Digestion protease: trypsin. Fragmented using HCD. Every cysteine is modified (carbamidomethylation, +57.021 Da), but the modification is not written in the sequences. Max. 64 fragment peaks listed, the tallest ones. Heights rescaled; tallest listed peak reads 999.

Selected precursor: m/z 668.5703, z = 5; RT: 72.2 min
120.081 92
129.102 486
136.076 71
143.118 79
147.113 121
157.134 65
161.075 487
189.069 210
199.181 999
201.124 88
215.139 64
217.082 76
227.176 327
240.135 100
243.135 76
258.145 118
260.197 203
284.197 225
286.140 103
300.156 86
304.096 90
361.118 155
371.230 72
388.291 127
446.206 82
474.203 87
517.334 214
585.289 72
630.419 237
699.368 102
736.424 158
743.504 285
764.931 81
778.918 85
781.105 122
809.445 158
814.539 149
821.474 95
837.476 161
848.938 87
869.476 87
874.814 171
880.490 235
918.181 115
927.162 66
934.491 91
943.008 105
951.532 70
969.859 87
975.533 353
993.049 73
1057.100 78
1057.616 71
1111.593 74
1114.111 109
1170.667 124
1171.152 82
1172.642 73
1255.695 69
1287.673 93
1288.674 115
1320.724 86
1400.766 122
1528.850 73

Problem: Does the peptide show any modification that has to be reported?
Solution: No modification to report.

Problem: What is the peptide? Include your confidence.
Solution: LLGMGDIEGLIDKVNELKLDDNEALIEKLK (prob. 99%)

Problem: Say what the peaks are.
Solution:
m/z 199.18: a(2)
m/z 161.08: internal-GM-CO
m/z 129.10: y(1)-H2O
m/z 975.53: y(26)(3+)
m/z 227.18: b(2)
m/z 743.50: y(6)
m/z 630.42: y(5)
m/z 880.49: y(23)(3+)
m/z 284.20: b(3)
m/z 517.33: y(4)
m/z 189.07: internal-GM
m/z 260.20: y(2)
m/z 837.48: y(22)(3+)
m/z 361.12: internal-GMGD
m/z 814.54: y(7)
m/z 388.29: y(3)
m/z 1170.67: y(20)(2+)
m/z 1400.77: y(12)
m/z 147.11: y(1)
m/z 258.15: internal-EK
m/z 1288.67: y(11) isotope
m/z 918.18: y(24)(3+)
m/z 1114.11: y(19)(2+)
m/z 943.01: y(16)(2+)
m/z 286.14: internal-GDI
m/z 240.14: internal-EK-H2O
m/z 821.47: y(14)(2+)
m/z 1287.67: y(11)
m/z 934.49: y(16)-NH3(2+)
m/z 304.10: internal-MGD
m/z 300.16: internal-IEG
m/z 764.93: y(13)(2+)
m/z 243.14: internal-IE
m/z 1172.64: y(10)
m/z 1528.85: y(13)
m/z 371.23: internal-ELK
m/z 1057.62: y(9)
m/z 1255.70: y(22)(2+)
m/z 215.14: internal-IE-CO